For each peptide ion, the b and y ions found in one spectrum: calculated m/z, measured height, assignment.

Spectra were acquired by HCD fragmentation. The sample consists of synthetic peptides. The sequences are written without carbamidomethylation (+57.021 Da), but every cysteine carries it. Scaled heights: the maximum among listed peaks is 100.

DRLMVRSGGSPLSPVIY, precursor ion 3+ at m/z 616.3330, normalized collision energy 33
mz:182.081 int:30 <y1>
mz:272.135 int:1 <b2>
mz:295.165 int:22 <y2>
mz:385.219 int:1 <b3>
mz:429.734 int:1 <b7²⁺>
mz:458.245 int:1 <b8²⁺>
mz:486.756 int:1 <b9²⁺>
mz:491.286 int:2 <y4>
mz:530.272 int:13 <b10²⁺>
mz:578.318 int:1 <y5>
mz:578.798 int:1 <b11²⁺>
mz:615.328 int:1 <b5>
mz:616.835 int:3 <y12²⁺>
mz:635.340 int:13 <b12²⁺>
mz:678.856 int:53 <b13²⁺>
mz:727.383 int:9 <b14²⁺>
mz:771.429 int:1 <b6>
mz:776.917 int:100 <b15²⁺>
mz:833.459 int:14 <b16²⁺>

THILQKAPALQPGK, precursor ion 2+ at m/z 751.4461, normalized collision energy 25
mz:147.113 int:21 <y1>
mz:239.114 int:32 <b2>
mz:301.187 int:100 <y3>
mz:352.198 int:51 <b3>
mz:429.246 int:5 <y4>
mz:465.282 int:27 <b4>
mz:593.341 int:18 <b5>
mz:601.356 int:6 <b11²⁺>
mz:632.393 int:18 <y12²⁺>
mz:710.420 int:38 <y7>
mz:721.436 int:19 <b6>
mz:781.457 int:40 <y8>
mz:792.473 int:27 <b7>
mz:909.552 int:20 <y9>
mz:1037.610 int:24 <y10>
mz:1073.647 int:7 <b10>
mz:1150.694 int:38 <y11>
mz:1201.705 int:97 <b11>
mz:1263.778 int:17 <y12>

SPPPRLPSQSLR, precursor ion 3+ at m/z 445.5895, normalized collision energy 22
mz:175.119 int:1 <y1>
mz:185.092 int:9 <b2>
mz:282.145 int:1 <b3>
mz:324.695 int:1 <b6²⁺>
mz:344.193 int:1 <y6²⁺>
mz:375.235 int:1 <y3>
mz:478.785 int:1 <y8²⁺>
mz:503.294 int:1 <y4>
mz:524.283 int:1 <b10²⁺>
mz:527.312 int:10 <y9²⁺>
mz:575.838 int:100 <y10²⁺>
mz:590.326 int:1 <y5>
mz:624.365 int:1 <y11²⁺>
mz:687.378 int:1 <y6>
mz:800.462 int:1 <y7>

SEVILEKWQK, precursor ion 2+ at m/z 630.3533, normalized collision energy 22
mz:147.113 int:37 <y1>
mz:217.082 int:72 <b2>
mz:275.171 int:7 <y2>
mz:316.150 int:92 <b3>
mz:429.234 int:49 <b4>
mz:461.251 int:35 <y3>
mz:472.782 int:45 <y7²⁺>
mz:522.316 int:100 <y8²⁺>
mz:542.318 int:27 <b5>
mz:589.346 int:39 <y4>
mz:671.361 int:22 <b6>
mz:718.388 int:65 <y5>
mz:831.472 int:93 <y6>
mz:944.556 int:58 <y7>
mz:1043.625 int:27 <y8>
mz:1113.594 int:24 <b9>

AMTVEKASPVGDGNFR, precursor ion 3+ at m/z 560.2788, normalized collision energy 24
mz:203.085 int:17 <b2>
mz:304.133 int:6 <b3>
mz:304.643 int:1 <y5²⁺>
mz:333.154 int:1 <y6²⁺>
mz:409.707 int:1 <b8²⁺>
mz:431.214 int:17 <y8²⁺>
mz:458.234 int:6 <b9²⁺>
mz:474.730 int:2 <y9²⁺>
mz:493.252 int:11 <y4>
mz:507.768 int:2 <b10²⁺>
mz:532.244 int:1 <b5>
mz:574.296 int:4 <y11²⁺>
mz:608.279 int:7 <y5>
mz:638.818 int:19 <y12²⁺>
mz:665.300 int:47 <y6>
mz:688.352 int:23 <y13²⁺>
mz:731.376 int:3 <b7>
mz:738.876 int:100 <y14²⁺>
mz:764.369 int:6 <y7>
mz:818.408 int:9 <b8>
mz:861.421 int:8 <y8>
mz:948.453 int:4 <y9>
mz:1014.529 int:1 <b10>
mz:1019.490 int:2 <y10>

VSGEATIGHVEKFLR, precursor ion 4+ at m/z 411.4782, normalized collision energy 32
mz:175.119 int:44 <y1>
mz:187.108 int:19 <b2>
mz:288.203 int:13 <y2>
mz:435.271 int:19 <y3>
mz:464.772 int:35 <y7²⁺>
mz:493.283 int:100 <y8²⁺>
mz:549.825 int:41 <y9²⁺>
mz:563.366 int:22 <y4>
mz:600.348 int:51 <y10²⁺>
mz:635.867 int:47 <y11²⁺>
mz:692.409 int:62 <y5>
mz:700.388 int:10 <y12²⁺>
mz:728.899 int:10 <y13²⁺>
mz:791.477 int:70 <y6>
mz:928.536 int:12 <y7>
mz:985.558 int:45 <y8>

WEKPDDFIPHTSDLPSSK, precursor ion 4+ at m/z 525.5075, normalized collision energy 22
mz:147.113 int:5 <y1>
mz:209.618 int:7 <y4²⁺>
mz:316.129 int:5 <b2>
mz:386.169 int:9 <b6²⁺>
mz:417.714 int:16 <y8²⁺>
mz:418.230 int:29 <y4>
mz:422.536 int:8 <b10³⁺>
mz:456.219 int:6 <b11³⁺>
mz:516.245 int:24 <b8²⁺>
mz:523.572 int:5 <b13³⁺>
mz:531.314 int:17 <y5>
mz:534.770 int:90 <y10²⁺>
mz:552.602 int:69 <y15³⁺>
mz:591.312 int:16 <y11²⁺>
mz:595.300 int:47 <y16³⁺>
mz:633.301 int:21 <b10²⁺>
mz:638.314 int:100 <y17³⁺>
mz:664.846 int:44 <y12²⁺>
mz:733.373 int:26 <y7>
mz:784.854 int:9 <b13²⁺>
mz:828.399 int:39 <y15²⁺>
mz:834.420 int:25 <y8>
mz:841.396 int:10 <b14²⁺>
mz:918.399 int:15 <b7>
mz:1068.532 int:6 <y10>

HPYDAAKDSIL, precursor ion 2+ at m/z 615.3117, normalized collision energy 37
mz:132.102 int:9 <y1>
mz:235.119 int:100 <b2>
mz:245.186 int:8 <y2>
mz:398.182 int:3 <b3>
mz:449.706 int:8 <b8²⁺>
mz:493.222 int:14 <b9²⁺>
mz:513.209 int:5 <b4>
mz:546.782 int:4 <y10²⁺>
mz:575.340 int:9 <y5>
mz:584.246 int:5 <b5>
mz:655.283 int:19 <b6>
mz:717.414 int:7 <y7>
mz:783.378 int:4 <b7>
mz:832.441 int:5 <y8>
mz:898.405 int:6 <b8>
mz:985.437 int:6 <b9>
mz:995.504 int:7 <y9>
mz:1092.557 int:8 <y10>